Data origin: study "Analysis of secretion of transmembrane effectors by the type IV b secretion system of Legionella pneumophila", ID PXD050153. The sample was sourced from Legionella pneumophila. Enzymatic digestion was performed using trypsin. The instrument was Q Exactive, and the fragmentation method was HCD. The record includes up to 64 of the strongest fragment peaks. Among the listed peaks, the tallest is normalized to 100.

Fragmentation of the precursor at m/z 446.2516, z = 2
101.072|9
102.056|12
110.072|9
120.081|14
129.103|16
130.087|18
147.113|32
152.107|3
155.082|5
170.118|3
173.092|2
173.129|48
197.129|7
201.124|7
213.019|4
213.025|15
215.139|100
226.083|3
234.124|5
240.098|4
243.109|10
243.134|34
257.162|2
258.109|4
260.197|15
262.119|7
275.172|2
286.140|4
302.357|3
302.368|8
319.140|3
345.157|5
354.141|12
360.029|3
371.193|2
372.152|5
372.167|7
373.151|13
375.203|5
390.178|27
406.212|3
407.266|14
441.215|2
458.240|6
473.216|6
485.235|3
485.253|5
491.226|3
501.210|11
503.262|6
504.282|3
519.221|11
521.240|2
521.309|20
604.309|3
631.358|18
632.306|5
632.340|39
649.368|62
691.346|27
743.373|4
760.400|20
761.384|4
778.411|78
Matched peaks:
- a2, 215.139
- y6, 778.411
- y5, 649.368
- y5-NH3, 632.340
- b2, 243.134
- y1, 147.113
- int. QNF, 390.178
- y6-H2O, 760.400
- y4, 521.309
- y1-NH3, 130.087
- y1-H2O, 129.103
- y2, 260.197
- immonium F, 120.081
- y3, 407.266
- int. EQN-H2O, 354.141
- immonium E, 102.056
- int. EQNF, 519.221
- int. QN, 243.109
- immonium Q, 101.072
- int. NF, 262.119
- int. QNFI, 503.262
- int. NF-CO, 234.124
- int. EQN, 372.152
- int. NFI, 375.203
- b5, 632.306
- int. EQ-H2O, 240.098
- y6-NH3, 761.384
- int. EQ, 258.109
- b4, 485.235
- a5, 604.309
- y4-NH3, 504.282
- b3, 371.193
Candidate: LEQNFIK (confidence 0.99)
Modifications: none | Molecular formula: C41H66N10O12 | Calculated mass: 890.4862 Da | Precursor mass error: +2.8 ppm | Backbone bonds with an ion: 6 of 6 | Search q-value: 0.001 | Observed mass: 890.489 Da | Order not fixed by the main ion series: none